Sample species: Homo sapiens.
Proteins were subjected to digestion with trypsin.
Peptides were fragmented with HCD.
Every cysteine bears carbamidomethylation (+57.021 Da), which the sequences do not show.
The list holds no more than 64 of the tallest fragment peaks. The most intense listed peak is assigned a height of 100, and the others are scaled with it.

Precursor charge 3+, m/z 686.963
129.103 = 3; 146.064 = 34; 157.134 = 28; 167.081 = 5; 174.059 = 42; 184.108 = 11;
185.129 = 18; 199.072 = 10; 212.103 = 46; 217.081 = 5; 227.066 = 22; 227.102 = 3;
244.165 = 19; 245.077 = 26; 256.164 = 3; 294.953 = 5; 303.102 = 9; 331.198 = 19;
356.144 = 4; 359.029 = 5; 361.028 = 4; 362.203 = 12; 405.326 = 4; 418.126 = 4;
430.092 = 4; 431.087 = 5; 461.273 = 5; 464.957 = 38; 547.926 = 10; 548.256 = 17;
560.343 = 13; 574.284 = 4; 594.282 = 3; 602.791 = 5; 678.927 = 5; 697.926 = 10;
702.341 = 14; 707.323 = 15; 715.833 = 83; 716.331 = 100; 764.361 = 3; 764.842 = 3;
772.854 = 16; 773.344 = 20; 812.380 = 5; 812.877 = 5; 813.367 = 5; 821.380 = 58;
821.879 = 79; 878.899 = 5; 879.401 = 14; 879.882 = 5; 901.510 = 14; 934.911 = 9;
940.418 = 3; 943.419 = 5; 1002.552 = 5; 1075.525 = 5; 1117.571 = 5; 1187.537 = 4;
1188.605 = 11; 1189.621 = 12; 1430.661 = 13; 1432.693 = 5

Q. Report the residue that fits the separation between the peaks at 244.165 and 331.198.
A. The step is 87.033; serine (S) has residue mass 87.032 and matches it.

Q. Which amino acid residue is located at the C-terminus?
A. K, lysine.

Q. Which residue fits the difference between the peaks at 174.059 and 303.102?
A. Subtraction gives 129.043, which matches the residue mass of glutamate (E) (129.043).

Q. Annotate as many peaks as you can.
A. 244.165 is y_2, 331.198 is y_3, 574.284 is y_5, 702.341 is y_6, 1075.525 is y_9, 602.791 is y_10 2+, 1430.661 is y_12, 715.833 is y_12 2+, 772.854 is y_13 2+, 821.380 is y_14 2+, 547.926 is y_14 3+, 878.899 is y_15 2+, 943.419 is y_16 2+, 174.059 is b_1, 303.102 is b_2, 418.126 is b_3, 129.103 is y_1-H2O, 1187.537 is y_10-NH3, 707.323 is y_12-NH3 2+, 812.380 is y_14-H2O 2+, 812.877 is y_14-NH3 2+, 934.911 is y_16-NH3 2+, 146.064 is a_1, 356.144 is int(PEE), 548.256 is y_14 3+ isotope, 716.331 is y_12 2+ isotope, 821.879 is y_14 2+ isotope

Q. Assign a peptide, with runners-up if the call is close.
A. [+42.0106]-MEDPNPEENMKQQDSPK (0.99)